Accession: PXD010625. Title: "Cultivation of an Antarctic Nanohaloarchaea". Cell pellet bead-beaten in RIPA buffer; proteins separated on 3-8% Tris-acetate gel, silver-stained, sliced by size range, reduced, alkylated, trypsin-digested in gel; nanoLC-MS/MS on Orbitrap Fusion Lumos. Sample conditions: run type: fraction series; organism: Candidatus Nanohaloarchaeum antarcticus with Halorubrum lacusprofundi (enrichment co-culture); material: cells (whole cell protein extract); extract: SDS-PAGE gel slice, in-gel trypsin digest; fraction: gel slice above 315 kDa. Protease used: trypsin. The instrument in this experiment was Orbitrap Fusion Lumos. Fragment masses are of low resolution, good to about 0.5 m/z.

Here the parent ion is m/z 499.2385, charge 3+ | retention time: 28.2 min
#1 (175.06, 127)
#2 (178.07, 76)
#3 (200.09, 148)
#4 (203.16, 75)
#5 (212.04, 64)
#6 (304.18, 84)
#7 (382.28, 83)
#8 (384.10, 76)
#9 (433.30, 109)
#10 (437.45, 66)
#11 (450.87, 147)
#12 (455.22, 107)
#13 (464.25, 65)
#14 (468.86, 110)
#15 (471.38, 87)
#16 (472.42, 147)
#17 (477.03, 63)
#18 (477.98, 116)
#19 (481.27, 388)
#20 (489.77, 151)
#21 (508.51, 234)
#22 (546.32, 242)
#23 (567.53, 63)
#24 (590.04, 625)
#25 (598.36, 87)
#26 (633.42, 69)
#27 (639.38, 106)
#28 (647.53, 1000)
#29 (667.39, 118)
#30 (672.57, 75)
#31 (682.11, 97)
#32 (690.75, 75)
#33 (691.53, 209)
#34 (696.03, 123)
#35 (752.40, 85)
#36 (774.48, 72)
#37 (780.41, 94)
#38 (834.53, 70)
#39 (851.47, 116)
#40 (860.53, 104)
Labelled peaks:
- y_10²⁺, 647.53
- y_9²⁺, 590.04
- b_4, 481.27
- y_4, 546.32
- y_8²⁺, 508.51
- y_7²⁺, 450.87
- b_7, 851.47
- y_3, 433.30
- y_11-H2O²⁺, 682.11
- b_6, 752.40
- y_2, 304.18
- b_2, 203.16
- b_4-NH3, 464.25
Best match: DSDYDRVVLEER
Confidence: firm
Modifications: none; Molecular formula: C62H98N18O25; Monoisotopic mass: 1494.6951 Da; Cleavages seen: 9 of 11; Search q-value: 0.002; Neutral mass: 1494.694 Da; Stretches of unproven order: D1-S2, E11-R12